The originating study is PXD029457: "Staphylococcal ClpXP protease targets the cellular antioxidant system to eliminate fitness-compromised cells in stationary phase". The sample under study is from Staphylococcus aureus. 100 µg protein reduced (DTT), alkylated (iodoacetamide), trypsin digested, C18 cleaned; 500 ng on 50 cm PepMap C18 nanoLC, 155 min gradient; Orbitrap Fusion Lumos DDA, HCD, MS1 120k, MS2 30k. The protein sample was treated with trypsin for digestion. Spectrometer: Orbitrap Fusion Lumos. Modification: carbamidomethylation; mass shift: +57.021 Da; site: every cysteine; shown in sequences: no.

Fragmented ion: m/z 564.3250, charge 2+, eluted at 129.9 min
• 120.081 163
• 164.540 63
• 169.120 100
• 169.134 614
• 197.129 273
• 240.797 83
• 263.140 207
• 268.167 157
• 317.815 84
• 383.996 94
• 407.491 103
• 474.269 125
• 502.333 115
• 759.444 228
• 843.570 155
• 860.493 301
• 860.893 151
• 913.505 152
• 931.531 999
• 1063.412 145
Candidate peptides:
* PVATTAIGAAGAK, 0.90
Modified residues: none
Elemental formula: C49H86N14O16
Share of listed intensity explained: 66%
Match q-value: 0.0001
Protein's organism: Staphylococcus aureus
Precursor neutral mass: 1126.635 Da
Peptide ends: one end was not made by the enzyme
Order taken from the database: P1-V2, T5-I7, G8-K13
Fragment ions: y6 at 474.269; y9 +TAI at 759.444; y10 +T at 860.493; y11 +A at 931.531; b2 +PV at 197.129; b3 +A at 268.167; y11-H2O at 913.505; a2 at 169.134